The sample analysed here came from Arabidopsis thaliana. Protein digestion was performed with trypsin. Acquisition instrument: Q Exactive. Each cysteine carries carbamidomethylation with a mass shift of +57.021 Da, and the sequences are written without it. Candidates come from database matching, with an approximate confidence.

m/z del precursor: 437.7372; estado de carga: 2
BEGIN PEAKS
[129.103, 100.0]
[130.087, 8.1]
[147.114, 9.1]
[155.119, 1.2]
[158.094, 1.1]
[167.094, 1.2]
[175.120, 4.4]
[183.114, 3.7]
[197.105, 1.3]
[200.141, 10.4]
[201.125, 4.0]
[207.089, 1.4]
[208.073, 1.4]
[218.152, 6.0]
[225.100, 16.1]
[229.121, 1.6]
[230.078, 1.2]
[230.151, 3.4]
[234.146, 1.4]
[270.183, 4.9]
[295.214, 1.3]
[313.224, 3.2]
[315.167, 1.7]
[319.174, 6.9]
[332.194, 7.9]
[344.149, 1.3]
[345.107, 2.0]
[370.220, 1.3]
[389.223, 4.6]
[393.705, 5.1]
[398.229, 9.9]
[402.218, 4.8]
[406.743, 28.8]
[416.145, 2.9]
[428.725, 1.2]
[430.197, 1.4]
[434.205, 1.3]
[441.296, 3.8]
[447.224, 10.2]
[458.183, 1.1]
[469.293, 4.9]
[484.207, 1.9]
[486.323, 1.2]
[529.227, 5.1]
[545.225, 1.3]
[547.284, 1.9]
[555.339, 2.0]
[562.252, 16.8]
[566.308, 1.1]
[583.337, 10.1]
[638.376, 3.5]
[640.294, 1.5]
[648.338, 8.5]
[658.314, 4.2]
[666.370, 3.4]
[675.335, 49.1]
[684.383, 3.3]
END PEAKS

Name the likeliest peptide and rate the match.
AKLDDNAK, 0.99

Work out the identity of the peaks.
129.103 -> y1-H2O | 130.087 -> y1-NH3 | 147.114 -> y1 | 183.114 -> b2-NH3 | 200.141 -> b2 | 201.125 -> y2-NH3 | 218.152 -> y2 | 295.214 -> b3-H2O | 313.224 -> b3 | 315.167 -> y3-NH3 | 332.194 -> y3 | 344.149 -> int(LDD) | 345.107 -> int(DDN) | 393.705 -> y7-NH3(2+) | 402.218 -> y7(2+) | 416.145 -> int(DDNA) | 430.197 -> y4-NH3 | 447.224 -> y4 | 545.225 -> y5-NH3 | 562.252 -> y5 | 640.294 -> b6-NH3 | 658.314 -> y6-NH3 | 675.335 -> y6

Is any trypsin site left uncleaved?
1; cleavage was missed after K2.